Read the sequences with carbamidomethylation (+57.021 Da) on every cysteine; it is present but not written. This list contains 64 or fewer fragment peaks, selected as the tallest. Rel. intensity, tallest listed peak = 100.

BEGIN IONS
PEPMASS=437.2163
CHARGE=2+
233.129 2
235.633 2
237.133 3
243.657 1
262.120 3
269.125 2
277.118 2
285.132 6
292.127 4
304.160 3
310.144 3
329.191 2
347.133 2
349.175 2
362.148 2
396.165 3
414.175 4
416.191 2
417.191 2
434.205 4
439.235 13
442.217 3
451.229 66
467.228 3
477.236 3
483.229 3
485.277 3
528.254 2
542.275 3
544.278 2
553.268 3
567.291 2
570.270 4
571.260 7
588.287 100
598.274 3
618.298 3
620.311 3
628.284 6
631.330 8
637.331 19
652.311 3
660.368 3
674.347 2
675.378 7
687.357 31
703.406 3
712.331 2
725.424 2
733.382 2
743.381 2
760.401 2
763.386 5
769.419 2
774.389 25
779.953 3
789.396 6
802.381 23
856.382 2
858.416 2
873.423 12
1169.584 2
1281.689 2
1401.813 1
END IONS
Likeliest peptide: ADVHFER [secure, 99%]
Mods: none; Precursor mass error: +4.6 ppm; Share of listed intensity explained: 59%; Cleavages seen: 5 of 6; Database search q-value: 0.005; Precursor neutral mass: 872.418 Da
Interpreted peaks: y2 304.160, y3 451.229, y4 588.287, y5 687.357, y6 802.381, b5 570.270, y3-17 434.205, y4-17 571.260, precursor 873.423, internal-VH 237.133, internal-FE 277.118, internal-HF 285.132, internal-HFE-18 396.165, internal-HFE 414.175

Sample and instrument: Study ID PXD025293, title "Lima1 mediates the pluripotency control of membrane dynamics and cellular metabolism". The sample was taken from Mus musculus. Conditions of this sample: treatment: proximity-dependent biotinylation of Lima1 interactors; extract: anti-biotin antibody enrichment of biotinylated peptides. The digesting enzyme was trypsin. Instrument used: timsTOF Pro. The peak lists were processed by MaxQuant, which moves fragments of known charge to their 1+ m/z.